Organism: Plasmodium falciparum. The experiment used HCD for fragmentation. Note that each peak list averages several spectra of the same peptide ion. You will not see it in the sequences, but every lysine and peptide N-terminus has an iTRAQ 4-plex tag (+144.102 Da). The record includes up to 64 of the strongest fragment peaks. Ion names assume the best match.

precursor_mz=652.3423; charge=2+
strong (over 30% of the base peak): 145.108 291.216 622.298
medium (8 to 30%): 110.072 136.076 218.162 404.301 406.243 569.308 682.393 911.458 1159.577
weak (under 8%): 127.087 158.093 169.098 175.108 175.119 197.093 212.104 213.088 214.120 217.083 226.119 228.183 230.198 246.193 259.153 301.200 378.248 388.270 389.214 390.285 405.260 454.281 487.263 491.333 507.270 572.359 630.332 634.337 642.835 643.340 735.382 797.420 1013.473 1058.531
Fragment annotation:
- 291.216: y1 +K
- 406.243: y2 +D
- 569.308: y3 +Y
- 682.393: y4 +L
- 797.420: y5 +D
- 911.458: y6 +N
- 1058.531: y7 +F
- 507.270: b3 +TFN
- 622.298: b4 +D
- 735.382: b5 +L
- 1013.473: b7 +YD
- 389.214: y2-NH3
- 218.162: a1
- 643.340: precursor-H2O(2+)
- 136.076: Y immonium
- 145.108: intact tag
Interpretation: TFNDLYDK
Confidence: very high
Modified residues: only the fixed ones
Bonds covered: 7 of 7
Stretches of unproven order: none